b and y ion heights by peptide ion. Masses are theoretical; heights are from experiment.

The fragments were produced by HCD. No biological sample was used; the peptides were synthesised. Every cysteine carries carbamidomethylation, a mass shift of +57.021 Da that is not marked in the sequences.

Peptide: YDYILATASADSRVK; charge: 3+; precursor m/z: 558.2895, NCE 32
pic 279.098 / 10000 b2
pic 762.410 / 9292 y7
pic 559.812 / 8130 y11²⁺
pic 934.495 / 7388 y9
pic 1005.532 / 6934 y10
pic 833.448 / 6411 y8
pic 489.314 / 5303 y4
pic 503.270 / 4644 y10²⁺
pic 1118.616 / 3833 y11
pic 616.354 / 3635 y12²⁺
pic 442.161 / 3574 b3
pic 467.751 / 3496 y9²⁺
pic 697.886 / 3420 y13²⁺
pic 675.378 / 3406 y6
pic 604.341 / 2659 y5
pic 755.399 / 2512 y14²⁺
pic 381.709 / 1334 y7²⁺
pic 417.227 / 996 y8²⁺
pic 147.113 / 856 y1
pic 555.245 / 714 b4
pic 714.344 / 273 b13²⁺
pic 668.329 / 260 b5
pic 402.282 / 253 y3
pic 245.161 / 239 y4²⁺

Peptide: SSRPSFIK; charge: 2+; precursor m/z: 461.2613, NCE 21
pic 775.410 / 10000 b7
pic 147.113 / 8638 y1
pic 662.326 / 5908 b6
pic 260.197 / 1367 y2
pic 591.350 / 1051 y5
pic 331.172 / 1040 b3
pic 388.208 / 753 b7²⁺
pic 331.666 / 414 b6²⁺
pic 515.257 / 341 b5
pic 175.071 / 186 b2
pic 407.265 / 130 y3
pic 417.745 / 124 y7²⁺

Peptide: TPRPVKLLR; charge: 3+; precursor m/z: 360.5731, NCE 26
pic 489.832 / 10000 y8²⁺
pic 401.287 / 6343 y3
pic 288.203 / 2644 y2
pic 551.330 / 2043 b5
pic 529.382 / 1484 y4
pic 175.119 / 1370 y1
pic 441.306 / 1118 y7²⁺
pic 679.425 / 872 b6
pic 340.216 / 803 b6²⁺
pic 201.147 / 629 y3²⁺
pic 396.758 / 553 b7²⁺
pic 265.195 / 445 y4²⁺
pic 355.209 / 359 b3
pic 725.503 / 348 y6
pic 226.634 / 241 b4²⁺
pic 363.255 / 226 y6²⁺
pic 276.169 / 176 b5²⁺
pic 628.450 / 153 y5
pic 452.262 / 108 b4
pic 199.108 / 102 b2
pic 178.108 / 71 b3²⁺
pic 453.300 / 47 b8²⁺

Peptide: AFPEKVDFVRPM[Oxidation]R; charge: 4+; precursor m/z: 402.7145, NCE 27
pic 463.915 / 10000 y11³⁺
pic 582.321 / 3560 y9²⁺
pic 646.843 / 2800 y10²⁺
pic 518.274 / 1598 y8²⁺
pic 411.226 / 1530 y6²⁺
pic 219.113 / 1316 b2
pic 175.119 / 677 y1
pic 468.740 / 632 y7²⁺
pic 595.322 / 395 b10²⁺
pic 388.550 / 258 y9³⁺
pic 431.564 / 149 y10³⁺
pic 337.692 / 129 y5²⁺
pic 512.938 / 111 y12³⁺

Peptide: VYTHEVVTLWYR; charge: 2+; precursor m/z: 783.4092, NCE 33
pic 1065.573 / 10000 y8
pic 936.530 / 8706 y7
pic 837.462 / 5752 y6
pic 601.819 / 5713 y9²⁺
pic 738.393 / 3293 y5
pic 1202.632 / 3027 y9
pic 652.343 / 2810 y10²⁺
pic 630.288 / 2573 b5
pic 1303.679 / 2245 y10
pic 175.119 / 2145 y1
pic 263.139 / 1661 b2
pic 729.357 / 1328 b6
pic 524.262 / 1064 y3
pic 733.875 / 947 y11²⁺
pic 637.346 / 944 y4
pic 501.246 / 939 b4
pic 338.182 / 804 y2
pic 828.425 / 619 b7
pic 364.187 / 366 b3
pic 465.240 / 194 b8²⁺

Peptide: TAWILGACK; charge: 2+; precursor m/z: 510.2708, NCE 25
pic 548.286 / 10000 y5
pic 847.449 / 8296 y7
pic 661.370 / 6572 y6
pic 435.202 / 6011 y4
pic 424.228 / 5366 y7²⁺
pic 359.171 / 4939 b3
pic 173.092 / 4446 b2
pic 472.255 / 1825 b4
pic 307.143 / 758 y2
pic 585.340 / 548 b5
pic 378.181 / 509 y3
pic 918.487 / 430 y8
pic 147.113 / 253 y1
pic 459.747 / 177 y8²⁺
pic 642.361 / 65 b6
pic 713.398 / 59 b7
pic 873.429 / 35 b8
pic 331.189 / 25 y6²⁺
pic 274.647 / 21 y5²⁺

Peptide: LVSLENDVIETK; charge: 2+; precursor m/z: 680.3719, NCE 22
pic 1147.584 / 10000 y10
pic 213.160 / 7490 b2
pic 947.468 / 4199 y8
pic 818.425 / 3530 y7
pic 574.296 / 2969 y10²⁺
pic 300.192 / 1719 b3
pic 248.160 / 1659 y2
pic 377.203 / 1631 y3
pic 1060.552 / 1271 y9
pic 147.113 / 1249 y1
pic 490.287 / 1089 y4
pic 704.383 / 960 y6
pic 771.388 / 939 b7
pic 870.457 / 681 b8
pic 623.830 / 539 y11²⁺
pic 542.318 / 522 b5
pic 589.356 / 507 y5